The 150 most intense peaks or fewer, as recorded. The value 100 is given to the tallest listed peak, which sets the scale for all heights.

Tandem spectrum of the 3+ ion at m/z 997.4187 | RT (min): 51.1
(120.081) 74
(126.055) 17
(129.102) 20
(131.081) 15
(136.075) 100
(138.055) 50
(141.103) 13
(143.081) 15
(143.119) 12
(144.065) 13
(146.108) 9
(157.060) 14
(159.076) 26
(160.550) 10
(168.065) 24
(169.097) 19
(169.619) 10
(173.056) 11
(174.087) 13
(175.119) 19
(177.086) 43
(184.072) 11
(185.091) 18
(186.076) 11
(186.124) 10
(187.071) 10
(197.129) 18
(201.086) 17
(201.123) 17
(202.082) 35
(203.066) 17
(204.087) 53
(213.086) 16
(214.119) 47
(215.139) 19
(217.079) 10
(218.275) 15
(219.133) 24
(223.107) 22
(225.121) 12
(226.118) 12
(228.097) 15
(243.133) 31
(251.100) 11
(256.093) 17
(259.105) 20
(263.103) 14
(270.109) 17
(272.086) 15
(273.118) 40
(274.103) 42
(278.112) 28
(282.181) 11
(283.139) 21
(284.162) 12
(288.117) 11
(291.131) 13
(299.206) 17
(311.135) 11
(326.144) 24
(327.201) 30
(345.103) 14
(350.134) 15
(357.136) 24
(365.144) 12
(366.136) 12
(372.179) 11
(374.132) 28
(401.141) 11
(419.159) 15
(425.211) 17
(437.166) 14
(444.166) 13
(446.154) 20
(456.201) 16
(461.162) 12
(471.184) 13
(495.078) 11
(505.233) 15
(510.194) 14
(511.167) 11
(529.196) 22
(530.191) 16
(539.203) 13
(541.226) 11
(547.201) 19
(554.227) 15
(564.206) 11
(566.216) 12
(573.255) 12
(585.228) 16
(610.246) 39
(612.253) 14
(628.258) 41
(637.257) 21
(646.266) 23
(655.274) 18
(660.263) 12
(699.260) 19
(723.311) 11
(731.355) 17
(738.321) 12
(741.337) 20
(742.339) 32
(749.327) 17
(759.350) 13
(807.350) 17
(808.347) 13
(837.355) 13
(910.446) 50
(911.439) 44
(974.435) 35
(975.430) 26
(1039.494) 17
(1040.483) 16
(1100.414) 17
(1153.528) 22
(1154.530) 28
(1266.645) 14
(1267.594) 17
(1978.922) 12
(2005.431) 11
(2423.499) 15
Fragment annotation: 177.09: y2, 291.13: y3, 541.23: y5, 628.26: y6, 173.06: b2, 345.10: b4, 446.15: b5, 547.20: b6, 646.27: b7, 759.35: b8, 159.08: y2-H2O, 273.12: y3-H2O, 274.10: y3-NH3, 437.17: y4-NH3, 610.25: y6-H2O, 529.20: b6-H2O, 741.34: b8-H2O, 202.08: a3, 731.36: a8, 259.11: internal SGN, 270.11: internal SAE-H2O, 288.12: internal SAE, 327.20: internal VIGG, 350.13: internal FDS, 365.14: internal SYN, 372.18: internal EIE, 374.13: internal SGND, 471.18: internal PSGND, 505.23: internal IEFD, 120.08: imm F, 136.08: imm Y
Shortlist:
  GDGDTTVIGGPSGNDGGNSAEIEFDSSYNSA, 0.90
Modified residues: none; Molecular formula: C121H180N34O55; Calculated mass: 2989.2333 Da; Intensity explained: 33%; Observed mass: 2989.234 Da; Termini: one end was not made by the enzyme; Order not fixed by the main ion series: G1-D2, G3-D4, G9-D25, S27-Y28, S30-A31

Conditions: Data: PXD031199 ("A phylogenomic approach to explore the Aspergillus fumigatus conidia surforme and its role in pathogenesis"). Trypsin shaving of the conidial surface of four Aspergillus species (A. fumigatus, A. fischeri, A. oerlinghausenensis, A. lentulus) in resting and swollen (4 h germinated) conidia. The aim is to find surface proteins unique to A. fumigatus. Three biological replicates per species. Conditions of this sample: material: conidial surface peptides (trypsin shaving); medium: potato dextrose agar. Cleavage enzyme: trypsin. The mass spectrometer used for acquisition was Q Exactive HF.